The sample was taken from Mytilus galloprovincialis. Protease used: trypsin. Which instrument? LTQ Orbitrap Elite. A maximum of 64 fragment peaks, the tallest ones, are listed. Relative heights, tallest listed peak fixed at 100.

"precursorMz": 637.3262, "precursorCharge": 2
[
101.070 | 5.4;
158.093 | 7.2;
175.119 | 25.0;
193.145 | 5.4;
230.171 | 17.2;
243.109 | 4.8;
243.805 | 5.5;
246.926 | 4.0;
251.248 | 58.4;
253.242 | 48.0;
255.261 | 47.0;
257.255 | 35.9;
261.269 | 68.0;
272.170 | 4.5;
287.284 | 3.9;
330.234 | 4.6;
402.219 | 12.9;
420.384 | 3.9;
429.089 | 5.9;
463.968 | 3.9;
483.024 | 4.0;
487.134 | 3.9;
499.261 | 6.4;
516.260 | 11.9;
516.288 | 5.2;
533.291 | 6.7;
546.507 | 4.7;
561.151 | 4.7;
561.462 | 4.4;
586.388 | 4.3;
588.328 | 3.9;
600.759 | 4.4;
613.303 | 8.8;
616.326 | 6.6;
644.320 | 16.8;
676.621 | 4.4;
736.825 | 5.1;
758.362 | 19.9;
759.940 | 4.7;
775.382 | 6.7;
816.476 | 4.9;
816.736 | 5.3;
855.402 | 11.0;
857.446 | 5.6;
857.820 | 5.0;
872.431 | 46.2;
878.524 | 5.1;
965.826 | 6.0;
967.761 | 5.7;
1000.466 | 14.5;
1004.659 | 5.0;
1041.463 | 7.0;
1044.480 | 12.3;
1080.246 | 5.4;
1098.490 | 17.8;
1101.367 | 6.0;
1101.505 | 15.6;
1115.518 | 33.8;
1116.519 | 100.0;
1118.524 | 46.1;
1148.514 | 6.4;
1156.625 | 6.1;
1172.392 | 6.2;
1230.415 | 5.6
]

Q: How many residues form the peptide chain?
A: The peptide has 9 residues.

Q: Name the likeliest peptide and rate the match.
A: (tmt)-GDNQNNQVR
Estimated confidence: 99%
Runners-up: -

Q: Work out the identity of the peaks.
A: 101.070 immonium Q; 158.093 y1-NH3; 175.119 y1; 230.171 tag ion; 402.219 b2; 499.261 y4-NH3; 516.260 b3; 516.288 y4; 613.303 y5-NH3; 616.326 a4; 644.320 b4; 758.362 b5; 855.402 y7-NH3; 872.431 y7; 1000.466 b7

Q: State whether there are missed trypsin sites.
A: None were missed.

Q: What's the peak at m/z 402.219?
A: The ion at m/z 402.219 is b2, corresponding to the first 2 residues (GD), charge 1+.

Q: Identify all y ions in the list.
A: y1, y4 and y7.